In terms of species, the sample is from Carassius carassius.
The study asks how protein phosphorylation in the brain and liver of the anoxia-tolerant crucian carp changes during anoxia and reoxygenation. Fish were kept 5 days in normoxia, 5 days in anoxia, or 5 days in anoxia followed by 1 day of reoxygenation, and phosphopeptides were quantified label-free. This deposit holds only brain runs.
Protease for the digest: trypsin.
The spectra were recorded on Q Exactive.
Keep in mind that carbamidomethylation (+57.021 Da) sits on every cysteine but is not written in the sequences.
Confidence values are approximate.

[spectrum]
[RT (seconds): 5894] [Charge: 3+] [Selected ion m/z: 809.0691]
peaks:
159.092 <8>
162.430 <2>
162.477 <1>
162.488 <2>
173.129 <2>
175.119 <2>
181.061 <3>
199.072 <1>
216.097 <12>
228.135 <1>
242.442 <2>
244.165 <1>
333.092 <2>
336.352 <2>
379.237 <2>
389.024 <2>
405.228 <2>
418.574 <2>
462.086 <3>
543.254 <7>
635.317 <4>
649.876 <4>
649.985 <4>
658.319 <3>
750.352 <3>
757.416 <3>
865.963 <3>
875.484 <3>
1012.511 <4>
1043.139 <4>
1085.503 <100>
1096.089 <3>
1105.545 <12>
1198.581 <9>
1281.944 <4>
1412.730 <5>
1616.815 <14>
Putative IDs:
- SQWGNNVQVTLIPTHDTEVMR [highly likely, 90%]
Molecular formula: C104H165N31O34S; Calculated mass: 2424.1856 Da; Precursor mass error: -0.1 ppm; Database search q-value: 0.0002; From protein: Microtubule-associated protein 1B-like (LOC113049537, A0A6P6K7B5); Position in protein: 2025-2045; Measured neutral mass: 2424.185 Da
Assignments: imm W at 159.092; y1 at 175.119; b2-NH3 at 199.072; b2 at 216.097; internal-VQ at 228.135; y3 at 405.228; y9 2+ at 543.254; y5 at 635.317; y6 at 750.352; y18 2+ at 1012.511; y9 at 1085.503; y19 2+ at 1105.545; y10 at 1198.581; y12 at 1412.730